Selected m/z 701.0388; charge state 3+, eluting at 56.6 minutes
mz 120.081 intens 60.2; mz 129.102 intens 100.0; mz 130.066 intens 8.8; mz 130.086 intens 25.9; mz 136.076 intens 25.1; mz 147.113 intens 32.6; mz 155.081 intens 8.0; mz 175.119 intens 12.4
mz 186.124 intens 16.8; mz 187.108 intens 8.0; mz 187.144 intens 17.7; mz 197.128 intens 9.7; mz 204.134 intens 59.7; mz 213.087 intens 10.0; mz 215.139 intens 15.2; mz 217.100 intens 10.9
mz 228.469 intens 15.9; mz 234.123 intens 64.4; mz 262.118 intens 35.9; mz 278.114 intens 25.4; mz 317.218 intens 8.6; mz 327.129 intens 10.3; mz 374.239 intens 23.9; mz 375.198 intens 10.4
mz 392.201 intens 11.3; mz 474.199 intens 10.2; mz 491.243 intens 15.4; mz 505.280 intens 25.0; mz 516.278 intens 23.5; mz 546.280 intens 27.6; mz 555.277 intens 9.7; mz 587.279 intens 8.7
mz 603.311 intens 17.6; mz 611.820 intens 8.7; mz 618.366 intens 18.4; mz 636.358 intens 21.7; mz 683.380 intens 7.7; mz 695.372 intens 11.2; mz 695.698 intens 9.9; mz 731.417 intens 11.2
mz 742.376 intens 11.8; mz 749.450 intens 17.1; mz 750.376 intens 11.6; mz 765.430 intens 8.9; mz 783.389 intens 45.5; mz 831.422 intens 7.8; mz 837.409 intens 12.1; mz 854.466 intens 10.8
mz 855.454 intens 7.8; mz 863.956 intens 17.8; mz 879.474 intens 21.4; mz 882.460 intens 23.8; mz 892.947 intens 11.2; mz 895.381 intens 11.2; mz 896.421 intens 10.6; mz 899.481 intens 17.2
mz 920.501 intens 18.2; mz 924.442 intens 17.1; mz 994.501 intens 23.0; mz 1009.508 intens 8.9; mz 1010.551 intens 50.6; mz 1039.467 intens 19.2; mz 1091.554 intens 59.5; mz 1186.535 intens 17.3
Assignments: 120.081 immonium F, 129.102 y1-H2O, 130.086 y1-NH3, 147.113 y1, 186.124 y2-H2O, 187.108 y2-NH3, 204.134 y2, 213.087 PD internal, 234.123 a2, 262.118 b2, 317.218 y3, 327.129 PDN internal, 374.239 y4, 375.198 b3, 392.201 b6++, 474.199 PDNF internal, 505.280 y5, 546.280 y10++, 587.279 PDNFL internal, 603.311 b10-NH3++, 611.820 b10++, 618.366 y6, 742.376 b12++, 765.430 y7, 783.389 b6, 854.466 a7, 863.956 y15++, 879.474 y8, 882.460 b7, 892.947 b15++, 920.501 y16++, 994.501 y9, 1010.551 b8, 1091.554 y10
ID: NFIHRDVKPDNFLMGLGK
Probability correct: 99%
Molecular formula: C95H149N27O25S; Bonds covered: 14 of 17
Likely also present: LTFDSSFSPNTGK (2+), giving 215.139 b2, 516.278 y5, 750.376 y7, 837.409 y8, 924.442 y9, 1039.467 y10, 1186.535 y11

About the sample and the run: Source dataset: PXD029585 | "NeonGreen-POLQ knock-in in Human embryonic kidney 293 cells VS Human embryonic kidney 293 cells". The sample originates from Homo sapiens. Experimental condition: strain: HEK-293T; material: nuclear extract; extract: mNeonGreen-Trap immunoprecipitation. Protease: trypsin. Instrument: Orbitrap Exploris 480; fragmentation: HCD.